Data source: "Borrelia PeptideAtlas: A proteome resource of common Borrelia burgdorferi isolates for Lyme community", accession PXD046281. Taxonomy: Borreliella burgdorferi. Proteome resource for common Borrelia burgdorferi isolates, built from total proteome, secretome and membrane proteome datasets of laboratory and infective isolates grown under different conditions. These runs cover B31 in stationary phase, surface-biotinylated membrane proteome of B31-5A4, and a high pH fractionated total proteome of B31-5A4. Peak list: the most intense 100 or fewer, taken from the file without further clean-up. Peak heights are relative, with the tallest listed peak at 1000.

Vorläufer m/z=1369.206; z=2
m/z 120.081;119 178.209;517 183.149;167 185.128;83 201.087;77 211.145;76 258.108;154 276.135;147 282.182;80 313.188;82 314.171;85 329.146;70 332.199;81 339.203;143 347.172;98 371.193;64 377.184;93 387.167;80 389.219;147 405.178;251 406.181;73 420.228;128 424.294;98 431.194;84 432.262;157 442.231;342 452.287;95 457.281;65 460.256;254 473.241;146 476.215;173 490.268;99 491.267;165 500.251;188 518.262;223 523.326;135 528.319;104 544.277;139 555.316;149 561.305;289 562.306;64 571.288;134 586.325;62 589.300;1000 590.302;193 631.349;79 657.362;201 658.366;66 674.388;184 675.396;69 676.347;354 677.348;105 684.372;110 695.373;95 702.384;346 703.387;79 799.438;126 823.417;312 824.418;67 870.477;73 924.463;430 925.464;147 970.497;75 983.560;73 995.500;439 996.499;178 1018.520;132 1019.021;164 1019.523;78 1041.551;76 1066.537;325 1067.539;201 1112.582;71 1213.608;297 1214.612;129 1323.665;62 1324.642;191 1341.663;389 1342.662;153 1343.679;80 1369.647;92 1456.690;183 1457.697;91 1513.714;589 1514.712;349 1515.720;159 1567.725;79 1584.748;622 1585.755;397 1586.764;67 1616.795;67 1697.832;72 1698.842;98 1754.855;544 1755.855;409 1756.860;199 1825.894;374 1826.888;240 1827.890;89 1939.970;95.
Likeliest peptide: ALFGAEIPIAGIAGDQFAATFGQAC(+57.02)LK
Estimated probability: 0.99
Residues whose order the peaks leave open: A1-L2, G22-Q23, C25-K27
Peak labels:
120.081,F immonium
183.149,IP-CO internal
185.128,b2
201.087,AE internal
211.145,IP internal
258.108,GAE internal
276.135,QF internal
282.182,PIA internal
313.188,AGIA internal
314.171,AEI internal
332.199,b3
339.203,PIAG internal
347.172,QFA internal
371.193,GAEI internal
377.184,ATFG internal
389.219,b4
405.178,FGAE internal
406.181,FGAE internal isotope
420.228,y3
432.262,a5
452.287,PIAGI internal
460.256,b5
491.267,y4
523.326,PIAGIA internal
561.305,a6
562.306,a6 isotope
571.288,b6-H2O
589.300,b6
590.302,b6 isotope
674.388,a7
675.396,a7 isotope
676.347,y6
677.348,y6 isotope
684.372,b7-H2O
702.384,b7
703.387,b7 isotope
799.438,b8
823.417,y7
824.418,y7 isotope
924.463,y8
925.464,y8 isotope
983.560,b10
995.500,y9
996.499,y9 isotope
1018.520,y20 2+
1019.021,y20 2+ isotope
1019.523,y20 2+ 2nd isotope
1066.537,y10
1067.539,y10 isotope
1213.608,y11
1214.612,y11 isotope
1323.665,y12-H2O
1324.642,y12-NH3
1341.663,y12
1342.662,y12 isotope
1343.679,y12 2nd isotope
1456.690,y13
1457.697,y13 isotope
1513.714,y14
1514.712,y14 isotope
1515.720,y14 2nd isotope
1567.725,y15-NH3
1584.748,y15
1585.755,y15 isotope
1586.764,y15 2nd isotope
1697.832,y16
1698.842,y16 isotope
1754.855,y17
1755.855,y17 isotope
1756.860,y17 2nd isotope
1825.894,y18
1826.888,y18 isotope
1827.890,y18 2nd isotope